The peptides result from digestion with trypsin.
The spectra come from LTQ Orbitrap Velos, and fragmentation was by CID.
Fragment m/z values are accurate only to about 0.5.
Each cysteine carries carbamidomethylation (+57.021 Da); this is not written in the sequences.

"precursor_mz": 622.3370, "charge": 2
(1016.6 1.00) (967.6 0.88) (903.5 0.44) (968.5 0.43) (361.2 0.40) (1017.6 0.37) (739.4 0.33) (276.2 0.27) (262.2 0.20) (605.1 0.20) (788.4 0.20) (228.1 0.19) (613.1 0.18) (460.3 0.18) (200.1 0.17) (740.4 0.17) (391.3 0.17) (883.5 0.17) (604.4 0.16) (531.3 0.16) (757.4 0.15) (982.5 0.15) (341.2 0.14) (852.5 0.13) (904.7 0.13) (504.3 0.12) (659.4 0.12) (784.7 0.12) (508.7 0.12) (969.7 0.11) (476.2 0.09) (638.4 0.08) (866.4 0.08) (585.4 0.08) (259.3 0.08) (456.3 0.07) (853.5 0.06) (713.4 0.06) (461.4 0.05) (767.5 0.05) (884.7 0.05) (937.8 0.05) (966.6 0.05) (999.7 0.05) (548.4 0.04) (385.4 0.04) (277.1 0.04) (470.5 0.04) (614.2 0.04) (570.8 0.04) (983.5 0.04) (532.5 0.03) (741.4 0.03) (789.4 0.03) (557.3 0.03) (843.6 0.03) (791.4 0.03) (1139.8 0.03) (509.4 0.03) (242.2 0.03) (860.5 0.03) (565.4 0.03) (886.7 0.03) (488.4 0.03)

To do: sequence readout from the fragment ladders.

The uncharged mass of the precursor at m/z 622.3370 (2+) is 1242.659 Da.

Beginning at water plus a proton (19.018), read the y ions from the C-terminus:
y2 262.2: +243.2 = a gap that may be D + K/Q, or E + N, or G + W, or R + S (this step gives no order)
y3 361.2: +99.0 = V
y4 460.3: +99.1 = V
y5 531.3: +71.0 = A
y6 659.4: +128.1 = K/Q
y7 788.4: +129.0 = E
y8 903.5: +115.1 = D
y9 1016.6: +113.1 = L/I
Remaining mass between the last y ion and MH+: 227.1 = a gap that may be A + R, or K/Q + V, or L/I + N (this step gives no order)

b ions in order from the N-terminus, measured from a proton (1.007):
b2 228.1: +227.1 = a gap that may be A + R, or K/Q + V, or L/I + N (this step gives no order)
b3 341.2: +113.1 = L/I
b4 456.3: +115.1 = D
b5 585.4: +129.1 = E
b6 713.4: +128.0 = K/Q
b8 883.5: +170.1 = a gap that may be A + V, or G + L/I (this step gives no order)
b9 982.5: +99.0 = V
Between the last b ion and the whole peptide (MH+ - H2O): 243.2 = a gap that may be D + K/Q, or E + N, or G + W, or R + S (this step gives no order)

From these steps alone: [227.1 Da]LDE(K/Q)AVV[243.2 Da]. L = Leu or Ile.

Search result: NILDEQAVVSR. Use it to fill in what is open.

227.1: NI, 227.127 by calculation
243.2: SR, 243.133 by calculation
Calculated mass 1242.657 Da; observed 1242.659 Da.

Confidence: 99%
Assigned peaks:
a2	200.1
b2	228.1
y2	262.2
b3	341.2
y3	361.2
b4	456.3
y4	460.3
y4 13C	461.4
y9^2+	508.7
y5	531.3
y5 13C	532.5
a5	557.3
y10^2+	565.4
b5	585.4
y6	659.4
b6	713.4
b7-17	767.5
y7	788.4
y7 13C	789.4
b8-17	866.4
b8	883.5
b8 13C	884.7
y8	903.5
y8 13C	904.7
b9	982.5
b9 13C	983.5
y9	1016.6
y9 13C	1017.6